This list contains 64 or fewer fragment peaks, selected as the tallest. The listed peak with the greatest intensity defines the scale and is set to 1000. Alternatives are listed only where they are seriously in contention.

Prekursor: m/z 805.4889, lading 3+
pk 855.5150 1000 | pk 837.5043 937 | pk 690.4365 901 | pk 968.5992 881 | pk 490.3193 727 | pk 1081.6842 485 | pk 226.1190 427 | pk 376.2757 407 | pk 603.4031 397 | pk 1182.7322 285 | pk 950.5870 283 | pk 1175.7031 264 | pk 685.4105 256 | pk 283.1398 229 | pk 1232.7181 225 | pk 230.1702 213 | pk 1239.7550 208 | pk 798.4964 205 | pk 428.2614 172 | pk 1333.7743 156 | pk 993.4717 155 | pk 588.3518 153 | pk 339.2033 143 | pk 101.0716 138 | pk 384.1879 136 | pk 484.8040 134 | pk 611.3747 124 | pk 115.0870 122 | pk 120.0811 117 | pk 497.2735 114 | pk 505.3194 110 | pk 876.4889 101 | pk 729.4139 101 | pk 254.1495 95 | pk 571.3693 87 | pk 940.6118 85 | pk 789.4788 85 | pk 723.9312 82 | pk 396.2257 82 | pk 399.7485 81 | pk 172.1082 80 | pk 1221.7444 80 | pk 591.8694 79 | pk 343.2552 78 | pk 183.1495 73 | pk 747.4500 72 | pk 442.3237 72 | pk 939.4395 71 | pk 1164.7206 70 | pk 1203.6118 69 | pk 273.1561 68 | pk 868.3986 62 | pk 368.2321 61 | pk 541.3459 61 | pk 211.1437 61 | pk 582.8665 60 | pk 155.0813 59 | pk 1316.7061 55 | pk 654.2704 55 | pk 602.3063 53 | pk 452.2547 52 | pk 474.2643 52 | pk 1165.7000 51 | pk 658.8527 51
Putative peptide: (tmt)-IVENLGILTGPQLFSLNK(tmt)
How sure: very high
Matched intensity: 79% | Bonds covered: 16 of 17 | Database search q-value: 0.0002 | Residues whose order the peaks leave open: P11-Q12
Assignments: [(101.0716, "Imm-Q"), (120.0811, "Imm-F"), (155.0813, "int GP"), (226.1190, "int PQ"), (230.1702, "intact tag"), (283.1398, "int GPQ"), (339.2033, "int PQL"), (343.2552, "b1"), (376.2757, "y1"), (384.1879, "int TGPQ"), (396.2257, "int GPQL"), (442.3237, "b2"), (490.3193, "y2"), (571.3693, "b3"), (588.3518, "y8++"), (603.4031, "y3"), (685.4105, "b4"), (690.4365, "y4"), (723.9312, "y11++"), (798.4964, "b5"), (837.5043, "y5"), (855.5150, "b6"), (950.5870, "y6"), (968.5992, "b7"), (1081.6842, "b8"), (1164.7206, "b9-H2O"), (1165.7000, "b9-NH3"), (1175.7031, "y8"), (1182.7322, "b9"), (1221.7444, "b10-H2O"), (1232.7181, "y9"), (1239.7550, "b10"), (1333.7743, "y10")]

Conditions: Organism: Rattus norvegicus. The sample: material: adenohypophysis; multiplexed conditions: negative control and GnRH (gonadorelin) treated. Digestion of the proteins employed trypsin. Acquisition: HCD on Q Exactive HF.